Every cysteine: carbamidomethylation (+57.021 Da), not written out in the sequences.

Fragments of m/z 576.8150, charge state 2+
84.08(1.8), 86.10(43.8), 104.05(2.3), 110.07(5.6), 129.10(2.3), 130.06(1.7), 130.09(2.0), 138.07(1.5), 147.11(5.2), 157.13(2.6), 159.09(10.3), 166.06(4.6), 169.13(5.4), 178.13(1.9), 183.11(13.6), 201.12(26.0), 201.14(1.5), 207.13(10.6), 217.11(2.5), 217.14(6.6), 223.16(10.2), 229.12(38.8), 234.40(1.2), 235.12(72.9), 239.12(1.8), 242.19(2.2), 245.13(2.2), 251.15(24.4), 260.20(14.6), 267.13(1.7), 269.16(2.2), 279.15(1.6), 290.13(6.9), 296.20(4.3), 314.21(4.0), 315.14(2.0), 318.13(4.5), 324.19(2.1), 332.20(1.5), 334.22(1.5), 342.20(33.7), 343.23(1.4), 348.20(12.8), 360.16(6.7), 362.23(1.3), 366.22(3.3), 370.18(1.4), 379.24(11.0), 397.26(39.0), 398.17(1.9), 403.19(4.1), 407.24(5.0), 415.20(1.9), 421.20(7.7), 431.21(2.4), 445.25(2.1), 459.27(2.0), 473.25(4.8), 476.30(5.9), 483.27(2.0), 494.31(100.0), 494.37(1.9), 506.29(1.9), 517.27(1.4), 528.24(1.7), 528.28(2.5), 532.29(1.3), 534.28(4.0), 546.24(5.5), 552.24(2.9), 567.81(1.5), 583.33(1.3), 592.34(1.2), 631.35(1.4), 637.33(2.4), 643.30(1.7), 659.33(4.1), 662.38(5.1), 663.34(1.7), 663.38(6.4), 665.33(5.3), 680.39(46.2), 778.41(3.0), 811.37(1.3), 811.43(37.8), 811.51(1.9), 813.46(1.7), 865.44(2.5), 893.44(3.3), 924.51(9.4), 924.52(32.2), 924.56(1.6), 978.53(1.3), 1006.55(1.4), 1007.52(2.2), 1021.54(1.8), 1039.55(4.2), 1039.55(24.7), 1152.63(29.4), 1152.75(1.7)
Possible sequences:
#1 LDLMWPHLK [0.99]
Mods: none | Monoisotopic mass: 1151.6161 Da | Intensity explained: 76% | Bond coverage: 8 of 8 | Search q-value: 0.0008 | Precursor neutral mass: 1151.615 Da | Residues the ladder does not order: none
Peak labels: 84.08 (immonium K-NH3), 86.10 (immonium L/I), 104.05 (immonium M), 110.07 (immonium H), 129.10 (y1-H2O), 130.09 (y1-NH3), 147.11 (y1), 159.09 (immonium W), 201.12 (a2), 207.13 (internal-PH-CO), 217.14 (internal-LM-CO), 223.16 (internal-HL-CO), 229.12 (b2), 235.12 (internal-PH), 242.19 (y2-H2O), 245.13 (internal-LM), 251.15 (internal-HL), 260.20 (y2), 290.13 (internal-MW-CO), 314.21 (a3), 318.13 (internal-MW), 342.20 (b3), 348.20 (internal-PHL), 360.16 (internal-DLM), 397.26 (y3), 421.20 (internal-WPH), 431.21 (internal-LMW), 445.25 (a4), 473.25 (b4), 476.30 (y4-H2O), 494.31 (y4), 546.24 (internal-DLMW), 552.24 (internal-MWPH), 567.81 (p-H2O++), 659.33 (b5), 680.39 (y5), 811.43 (y6), 865.44 (a7), 893.44 (b7), 924.51 (y7), 1021.54 (y8-H2O), 1039.55 (y8), 1152.63 (p)

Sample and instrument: Origin (species): Schistosoma haematobium. Sample conditions: run type: fraction series; strain: Egyptian strain; extract: OFFGEL fraction, trypsin digest; fraction: 8. Enzyme: trypsin. MS instrument: TripleTOF 5600.